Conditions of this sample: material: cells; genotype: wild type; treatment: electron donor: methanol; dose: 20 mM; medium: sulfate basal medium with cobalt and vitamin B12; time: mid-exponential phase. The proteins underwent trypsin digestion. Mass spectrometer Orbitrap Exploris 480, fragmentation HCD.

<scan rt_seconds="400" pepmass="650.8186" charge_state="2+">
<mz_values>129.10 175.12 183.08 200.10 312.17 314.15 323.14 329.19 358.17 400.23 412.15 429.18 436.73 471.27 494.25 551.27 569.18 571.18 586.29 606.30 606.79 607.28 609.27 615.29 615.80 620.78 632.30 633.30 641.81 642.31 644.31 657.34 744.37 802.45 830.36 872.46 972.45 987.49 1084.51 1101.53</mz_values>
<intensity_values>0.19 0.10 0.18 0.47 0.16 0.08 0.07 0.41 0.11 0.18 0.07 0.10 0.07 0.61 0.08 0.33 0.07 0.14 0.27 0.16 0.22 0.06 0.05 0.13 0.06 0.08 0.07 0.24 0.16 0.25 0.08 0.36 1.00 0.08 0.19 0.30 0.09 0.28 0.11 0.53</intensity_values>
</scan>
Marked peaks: y1 175.12; y3 329.19; y4 400.23; y5 471.27; y6 586.29; y7 657.34; y8 744.37; y9 872.46; y9²⁺ 436.73; y10 987.49; y10²⁺ 494.25; y11 1101.53; y11²⁺ 551.27; b2 200.10; b3 314.15; b4 429.18; b6 644.31; b7²⁺ 358.17; b8 830.36; b10 972.45; y3-NH3 312.17; y11-NH3 1084.51; y12-H2O²⁺ 606.30; y12-NH3²⁺ 606.79; b2-NH3 183.08; b4-NH3 412.15; prec-H2O²⁺ 641.81; prec-NH3²⁺ 642.31
Sequence: AQNDKSADAAPGR (secure)
Mods: none | Formula: C51H85N19O21 | Monoisotopic mass: 1299.6167 Da | Error: +4.5 ppm | Backbone bonds with an ion: 10 of 12 | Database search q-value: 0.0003 | Peptide ends: one end was not made by the enzyme